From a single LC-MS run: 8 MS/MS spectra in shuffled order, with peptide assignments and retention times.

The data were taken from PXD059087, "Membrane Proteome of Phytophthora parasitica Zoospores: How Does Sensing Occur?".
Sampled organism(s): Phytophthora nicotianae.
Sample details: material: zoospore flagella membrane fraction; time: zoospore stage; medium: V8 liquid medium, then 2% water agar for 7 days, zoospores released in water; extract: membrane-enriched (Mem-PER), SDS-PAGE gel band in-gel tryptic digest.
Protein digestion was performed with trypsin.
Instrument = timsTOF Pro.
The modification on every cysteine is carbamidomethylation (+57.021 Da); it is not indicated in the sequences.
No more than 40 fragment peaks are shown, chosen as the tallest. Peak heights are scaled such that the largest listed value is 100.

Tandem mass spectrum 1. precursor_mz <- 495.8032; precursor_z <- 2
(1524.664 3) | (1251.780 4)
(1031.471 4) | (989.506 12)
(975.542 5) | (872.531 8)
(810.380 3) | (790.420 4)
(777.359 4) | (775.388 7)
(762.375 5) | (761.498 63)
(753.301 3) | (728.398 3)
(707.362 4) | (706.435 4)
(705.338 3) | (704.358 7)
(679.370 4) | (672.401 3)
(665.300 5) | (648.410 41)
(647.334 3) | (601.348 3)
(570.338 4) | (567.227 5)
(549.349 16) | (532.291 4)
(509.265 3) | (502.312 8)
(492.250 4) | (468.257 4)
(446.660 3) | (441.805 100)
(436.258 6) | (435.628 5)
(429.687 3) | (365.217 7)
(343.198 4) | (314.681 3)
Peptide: TQLVLAAFK
Estimated confidence: 0.99
Peak assignments:
m/z 365.217: y3
m/z 436.258: y4
m/z 549.349: y5
m/z 648.410: y6
m/z 761.498: y7
m/z 343.198: b3
m/z 872.531: y8-NH3
Retention time: 29.5 min

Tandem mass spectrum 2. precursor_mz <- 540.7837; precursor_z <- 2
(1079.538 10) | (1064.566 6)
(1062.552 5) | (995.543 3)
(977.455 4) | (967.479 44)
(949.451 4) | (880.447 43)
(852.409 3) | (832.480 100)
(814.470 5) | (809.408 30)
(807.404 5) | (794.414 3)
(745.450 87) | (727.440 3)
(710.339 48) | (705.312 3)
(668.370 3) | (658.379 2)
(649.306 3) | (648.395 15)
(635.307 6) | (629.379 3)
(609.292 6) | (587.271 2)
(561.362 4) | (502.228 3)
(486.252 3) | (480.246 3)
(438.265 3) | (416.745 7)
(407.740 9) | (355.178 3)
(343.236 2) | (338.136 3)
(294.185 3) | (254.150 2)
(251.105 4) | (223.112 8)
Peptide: LSAVTEADFK
Estimated confidence: 0.99
Peak assignments:
m/z 294.185: y2
m/z 480.246: y4
m/z 609.292: y5
m/z 710.339: y6
m/z 809.408: y7
m/z 880.447: y8
m/z 967.479: y9
m/z 254.150: b3-H2O
Retention time: 19.2 min

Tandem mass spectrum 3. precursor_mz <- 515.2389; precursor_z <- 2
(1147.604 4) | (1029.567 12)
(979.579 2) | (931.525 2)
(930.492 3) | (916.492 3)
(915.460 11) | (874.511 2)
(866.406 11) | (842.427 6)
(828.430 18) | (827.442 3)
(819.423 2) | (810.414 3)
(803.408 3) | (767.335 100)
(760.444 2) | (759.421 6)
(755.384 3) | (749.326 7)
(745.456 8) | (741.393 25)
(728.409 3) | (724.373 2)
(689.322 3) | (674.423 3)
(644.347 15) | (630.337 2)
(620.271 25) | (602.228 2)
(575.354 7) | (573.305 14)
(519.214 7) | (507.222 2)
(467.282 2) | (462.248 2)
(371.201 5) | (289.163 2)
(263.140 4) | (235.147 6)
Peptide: YVFTDDNR
Estimated confidence: 0.99
Peak assignments:
m/z 289.163: y2
m/z 519.214: y4
m/z 620.271: y5
m/z 767.335: y6
m/z 866.406: y7
m/z 263.140: b2
m/z 749.326: y6-H2O
m/z 235.147: a2
Retention time: 13.6 min

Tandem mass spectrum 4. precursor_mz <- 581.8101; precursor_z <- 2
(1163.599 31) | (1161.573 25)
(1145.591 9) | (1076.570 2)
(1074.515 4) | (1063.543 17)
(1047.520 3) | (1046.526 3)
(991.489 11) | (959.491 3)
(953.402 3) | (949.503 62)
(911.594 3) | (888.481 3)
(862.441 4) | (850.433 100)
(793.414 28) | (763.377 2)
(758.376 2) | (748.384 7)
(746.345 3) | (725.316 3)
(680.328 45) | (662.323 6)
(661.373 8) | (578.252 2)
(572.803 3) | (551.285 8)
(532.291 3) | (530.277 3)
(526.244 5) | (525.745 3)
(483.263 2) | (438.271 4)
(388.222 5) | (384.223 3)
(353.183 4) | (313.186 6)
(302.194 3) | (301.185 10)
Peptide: VNVGIEYSPGK
Estimated confidence: 0.99
Peak assignments:
m/z 301.185: y3
m/z 388.222: y4
m/z 551.285: y5
m/z 680.328: y6
m/z 793.414: y7
m/z 850.433: y8
m/z 949.503: y9
m/z 1063.543: y10
m/z 313.186: b3
m/z 862.441: b8
m/z 959.491: b9
m/z 662.323: y6-H2O
m/z 1046.526: y10-NH3
m/z 353.183: b4-NH3
m/z 758.376: b7-NH3
m/z 572.803: parent-H2O 2+
m/z 384.223: int. NVGI
m/z 1047.520: y10-NH3 isotope
Retention time: 19.2 min

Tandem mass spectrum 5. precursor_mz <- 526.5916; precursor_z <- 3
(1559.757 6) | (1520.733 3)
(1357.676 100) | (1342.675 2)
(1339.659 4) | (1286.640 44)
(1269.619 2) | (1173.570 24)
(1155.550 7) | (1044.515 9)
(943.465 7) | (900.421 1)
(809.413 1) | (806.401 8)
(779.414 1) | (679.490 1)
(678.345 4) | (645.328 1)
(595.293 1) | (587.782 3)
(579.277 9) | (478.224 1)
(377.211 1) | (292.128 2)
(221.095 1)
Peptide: GYAIETHQVTTSDR
Estimated confidence: 0.99
Peak assignments:
m/z 478.224: y4
m/z 579.277: y5
m/z 678.345: y6
m/z 806.401: y7
m/z 943.465: y8
m/z 1044.515: y9
m/z 1173.570: y10
m/z 1286.640: y11
m/z 1357.676: y12
m/z 1520.733: y13
m/z 221.095: b2
m/z 292.128: b3
m/z 900.421: b8
m/z 1155.550: y10-H2O
m/z 1269.619: y11-NH3
m/z 1339.659: y12-H2O
Retention time: 11.5 min

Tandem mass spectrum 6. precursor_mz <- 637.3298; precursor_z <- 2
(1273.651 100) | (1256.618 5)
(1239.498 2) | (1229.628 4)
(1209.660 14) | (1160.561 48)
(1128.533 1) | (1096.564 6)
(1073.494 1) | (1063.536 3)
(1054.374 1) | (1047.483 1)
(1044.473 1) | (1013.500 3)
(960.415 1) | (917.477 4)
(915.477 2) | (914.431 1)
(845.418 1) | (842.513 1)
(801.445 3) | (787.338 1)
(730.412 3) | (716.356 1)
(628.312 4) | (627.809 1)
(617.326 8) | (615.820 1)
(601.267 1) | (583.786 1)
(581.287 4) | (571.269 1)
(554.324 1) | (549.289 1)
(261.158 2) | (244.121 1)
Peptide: IPM[+15.9949]DAIGAEVNK
Estimated confidence: 0.99
Peak assignments:
m/z 261.158: y2
m/z 617.326: y6
m/z 730.412: y7
m/z 801.445: y8
m/z 1160.561: y11
m/z 914.431: b9
m/z 1013.500: b10
m/z 1096.564: y11-CH4SO
m/z 1273.651: parent
m/z 601.267: int. PM[+15.9949]DAIG
Retention time: 16.7 min

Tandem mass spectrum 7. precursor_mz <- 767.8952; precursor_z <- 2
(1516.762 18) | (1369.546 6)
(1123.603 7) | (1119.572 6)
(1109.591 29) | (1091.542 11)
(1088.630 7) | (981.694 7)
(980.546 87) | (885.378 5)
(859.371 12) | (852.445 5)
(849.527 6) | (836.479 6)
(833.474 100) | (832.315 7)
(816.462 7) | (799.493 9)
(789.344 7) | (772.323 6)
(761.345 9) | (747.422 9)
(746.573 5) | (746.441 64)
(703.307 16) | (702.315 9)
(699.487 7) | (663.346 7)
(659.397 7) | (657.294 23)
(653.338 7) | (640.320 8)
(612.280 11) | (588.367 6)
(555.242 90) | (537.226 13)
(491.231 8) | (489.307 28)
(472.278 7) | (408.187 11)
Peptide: [-17.0265]-QVTNEFSSAVQITK
Estimated confidence: 0.99
Peak assignments:
m/z 489.307: y4
m/z 588.367: y5
m/z 659.397: y6
m/z 746.441: y7
m/z 833.474: y8
m/z 980.546: y9
m/z 1109.591: y10
m/z 555.242: b5
m/z 702.315: b6
m/z 789.344: b7
m/z 472.278: y4-NH3
m/z 816.462: y8-NH3
m/z 408.187: b4-H2O
m/z 537.226: b5-H2O
m/z 772.323: b7-NH3
m/z 761.345: a7
Retention time: 32.8 min

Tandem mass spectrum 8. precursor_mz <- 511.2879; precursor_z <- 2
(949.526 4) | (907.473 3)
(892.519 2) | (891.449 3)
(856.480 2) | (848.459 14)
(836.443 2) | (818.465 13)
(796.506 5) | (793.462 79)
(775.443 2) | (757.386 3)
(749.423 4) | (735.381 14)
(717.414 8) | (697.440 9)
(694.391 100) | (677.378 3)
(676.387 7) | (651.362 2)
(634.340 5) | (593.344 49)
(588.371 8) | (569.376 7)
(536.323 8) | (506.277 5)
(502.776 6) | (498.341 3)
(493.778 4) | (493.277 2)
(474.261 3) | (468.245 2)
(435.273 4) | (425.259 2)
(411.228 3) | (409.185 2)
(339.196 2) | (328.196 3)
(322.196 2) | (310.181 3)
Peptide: EVVTGTIFR
Estimated confidence: 0.99
Peak assignments:
m/z 435.273: y3
m/z 536.323: y4
m/z 593.344: y5
m/z 694.391: y6
m/z 793.462: y7
m/z 676.387: y6-H2O
m/z 775.443: y7-H2O
m/z 310.181: b3-H2O
m/z 411.228: b4-H2O
m/z 468.245: b5-H2O
m/z 502.776: parent-NH3 2+
Retention time: 24.1 min